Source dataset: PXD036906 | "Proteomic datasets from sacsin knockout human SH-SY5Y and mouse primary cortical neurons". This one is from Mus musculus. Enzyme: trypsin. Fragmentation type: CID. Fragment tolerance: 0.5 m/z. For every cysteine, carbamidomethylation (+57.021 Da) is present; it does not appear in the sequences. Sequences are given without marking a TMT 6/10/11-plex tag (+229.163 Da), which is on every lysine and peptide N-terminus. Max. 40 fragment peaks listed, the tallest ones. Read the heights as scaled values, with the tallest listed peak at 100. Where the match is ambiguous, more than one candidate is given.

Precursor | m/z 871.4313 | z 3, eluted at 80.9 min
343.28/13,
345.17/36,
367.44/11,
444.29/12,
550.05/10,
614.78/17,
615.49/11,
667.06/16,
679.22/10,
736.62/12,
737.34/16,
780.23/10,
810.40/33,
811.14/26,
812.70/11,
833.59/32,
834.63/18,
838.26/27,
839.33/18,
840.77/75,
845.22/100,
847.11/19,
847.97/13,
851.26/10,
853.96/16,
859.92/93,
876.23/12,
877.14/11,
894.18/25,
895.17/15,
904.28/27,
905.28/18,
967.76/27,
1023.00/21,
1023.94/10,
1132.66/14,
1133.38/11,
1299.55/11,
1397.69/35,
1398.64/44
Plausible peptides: {"LPQQGSFQIDEFVNTENSSSR": "90%"}
Explained intensity: 38% | Cleavages seen: 9 of 20 | Source protein: Jouberin (Ahi1, Q8K3E5) | Residues: 805-825 | Precursor neutral mass: 2611.272 Da
Peak annotations: b1 at 343.28; y5 at 550.05; y6 at 679.22; b11^2+ at 737.34; y7 at 780.23; b12^2+ at 810.40; b6 at 840.77; b13^2+ at 859.92; y8 at 894.18; y8 13C at 895.17; b15^2+ at 967.76; y18^2+ or b16-18^2+ at 1023.00; b18^2+ at 1132.66